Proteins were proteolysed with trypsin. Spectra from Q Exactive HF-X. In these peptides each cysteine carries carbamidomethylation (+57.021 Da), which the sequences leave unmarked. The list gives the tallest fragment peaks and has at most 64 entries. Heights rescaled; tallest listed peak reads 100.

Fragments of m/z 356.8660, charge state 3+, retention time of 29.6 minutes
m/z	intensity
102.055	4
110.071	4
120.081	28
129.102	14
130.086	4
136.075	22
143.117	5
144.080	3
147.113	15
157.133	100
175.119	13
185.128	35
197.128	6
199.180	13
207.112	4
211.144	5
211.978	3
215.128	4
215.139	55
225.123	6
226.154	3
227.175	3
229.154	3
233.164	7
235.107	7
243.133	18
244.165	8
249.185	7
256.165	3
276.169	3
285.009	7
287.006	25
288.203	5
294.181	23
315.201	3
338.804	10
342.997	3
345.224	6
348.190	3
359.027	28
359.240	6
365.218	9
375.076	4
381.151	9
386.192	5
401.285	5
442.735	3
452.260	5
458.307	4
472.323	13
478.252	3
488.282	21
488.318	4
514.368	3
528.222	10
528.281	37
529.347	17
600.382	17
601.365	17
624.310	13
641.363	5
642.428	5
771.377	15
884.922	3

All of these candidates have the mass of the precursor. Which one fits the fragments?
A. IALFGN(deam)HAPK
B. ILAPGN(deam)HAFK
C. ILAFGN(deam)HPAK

A
The matched b and y ions number 10 for A, 7 for B and 8 for C.

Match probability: 0.95
Explained peaks: 157.133 -> a2+; 185.128 -> b2+; 120.081 -> F immonium; 771.377 -> y7+; 147.113 -> y1+; 129.102 -> y1-H2O+; 624.310 -> y6+; 381.151 -> int GN(deam)HA; 244.165 -> y2+; 386.192 -> y7++; 452.260 -> y4+; 110.071 -> H immonium; 130.086 -> y1-NH3+; 315.201 -> y3+; 478.252 -> y9++; 226.154 -> y2-H2O+; 442.735 -> y8++